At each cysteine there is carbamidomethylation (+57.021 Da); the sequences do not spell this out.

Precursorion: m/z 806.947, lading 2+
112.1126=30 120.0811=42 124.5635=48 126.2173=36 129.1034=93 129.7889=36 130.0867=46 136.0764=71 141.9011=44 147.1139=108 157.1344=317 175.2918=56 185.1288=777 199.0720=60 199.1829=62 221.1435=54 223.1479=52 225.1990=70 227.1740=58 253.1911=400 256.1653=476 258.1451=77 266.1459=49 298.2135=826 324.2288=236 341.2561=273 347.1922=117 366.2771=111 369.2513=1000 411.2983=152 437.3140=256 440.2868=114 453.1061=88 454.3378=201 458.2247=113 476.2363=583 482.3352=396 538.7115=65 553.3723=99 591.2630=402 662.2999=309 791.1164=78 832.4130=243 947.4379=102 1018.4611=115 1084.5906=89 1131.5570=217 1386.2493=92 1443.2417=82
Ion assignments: 129.1034 is y1-H2O, 130.0867 is y1-NH3, 147.1139 is y1, 157.1344 is a2, 185.1288 is b2, 199.1829 is internal LI-CO, 227.1740 is internal LI, 256.1653 is internal AIA, 258.1451 is y2-H2O, 298.2135 is b3, 341.2561 is a4, 347.1922 is y3, 369.2513 is b4, 411.2983 is internal IALI, 454.3378 is a5, 458.2247 is y4-H2O, 476.2363 is y4, 482.3352 is b5, 591.2630 is y5, 662.2999 is y6, 832.4130 is y8, 947.4379 is y9, 1018.4611 is y10, 1131.5570 is y11
Ranking: {"LAIALIADGLAN(deam)EAEK": "99%"}
PTMs: deamidation on N12 | Elemental formula: C71H121N17O25 | Protein's organism: Homo sapiens | Observed mass: 1611.879 Da | Order taken from the database: L1-A2, G9-L10, A14-E15

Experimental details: organism=Homo sapiens. The proteins were cleaved with trypsin. Ions fragmented via HCD.